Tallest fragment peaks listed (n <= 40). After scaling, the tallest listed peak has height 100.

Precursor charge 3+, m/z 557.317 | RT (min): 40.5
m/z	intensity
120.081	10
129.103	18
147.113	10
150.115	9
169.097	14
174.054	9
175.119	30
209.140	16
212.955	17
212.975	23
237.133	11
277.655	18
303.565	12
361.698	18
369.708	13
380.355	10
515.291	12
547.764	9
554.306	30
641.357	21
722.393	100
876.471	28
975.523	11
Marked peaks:
y1 +R	175.119
y5	554.306
y5²⁺	277.655
y7 +PA	722.393
y7²⁺	361.698
y10²⁺ +PPL	515.291
b6	641.357
b7²⁺ +P	369.708
int(AP)	169.097
Interpretation: AKQELAPPLPAPQGPR, strong, 90%
Modified residues: none
Chemical formula: C75H124N22O21
Calculated monoisotopic mass: 1668.9311 Da
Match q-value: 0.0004
Protein match: Protein transport protein sec16 (SEC16A, F1N6K7)
Order taken from the database: A1-A6, P8-L9, P10-A11, P12-P15

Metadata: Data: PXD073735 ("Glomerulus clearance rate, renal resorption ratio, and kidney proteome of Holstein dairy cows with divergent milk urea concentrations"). Source species: Bos taurus. Protease for the digest: trypsin. Acquisition was done on Q Exactive HF.